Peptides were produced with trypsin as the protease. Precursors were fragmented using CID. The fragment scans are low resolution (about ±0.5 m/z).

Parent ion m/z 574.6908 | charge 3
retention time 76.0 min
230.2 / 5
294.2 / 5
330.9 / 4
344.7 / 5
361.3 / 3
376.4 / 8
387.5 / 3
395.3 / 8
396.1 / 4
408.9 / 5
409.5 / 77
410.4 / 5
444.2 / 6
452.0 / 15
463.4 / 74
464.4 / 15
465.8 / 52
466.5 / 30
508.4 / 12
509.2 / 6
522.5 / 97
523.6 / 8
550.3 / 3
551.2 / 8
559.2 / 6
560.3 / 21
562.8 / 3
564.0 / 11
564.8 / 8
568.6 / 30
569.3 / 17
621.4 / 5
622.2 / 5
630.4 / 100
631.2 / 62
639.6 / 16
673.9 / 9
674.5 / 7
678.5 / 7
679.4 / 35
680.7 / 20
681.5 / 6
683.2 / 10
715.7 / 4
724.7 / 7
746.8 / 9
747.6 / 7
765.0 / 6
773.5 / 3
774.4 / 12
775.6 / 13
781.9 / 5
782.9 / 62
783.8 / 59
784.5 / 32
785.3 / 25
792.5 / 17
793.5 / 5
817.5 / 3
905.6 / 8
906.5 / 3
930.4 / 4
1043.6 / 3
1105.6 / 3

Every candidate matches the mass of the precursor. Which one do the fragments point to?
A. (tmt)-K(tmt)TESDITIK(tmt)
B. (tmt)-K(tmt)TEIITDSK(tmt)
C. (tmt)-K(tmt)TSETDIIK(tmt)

It is B, (tmt)-K(tmt)TEIITDSK(tmt). How many b and y ions match? 8 for A, 16 for B and 7 for C.

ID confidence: 0.99
Fragment annotation: 376.4 -> y1; 409.5 -> b3++; 463.4 -> y2; 464.4 -> y2 iso1; 465.8 -> b4++; 522.5 -> b5++; 560.3 -> y3-H2O; 564.0 -> b6-H2O++; 568.6 -> y8++; 630.4 -> b7++; 673.9 -> b8++; 679.4 -> y4; 775.6 -> y5-NH3; 792.5 -> y5; 793.5 -> y5 iso1; 817.5 -> b3; 905.6 -> y6; 906.5 -> y6 iso1; 1043.6 -> b5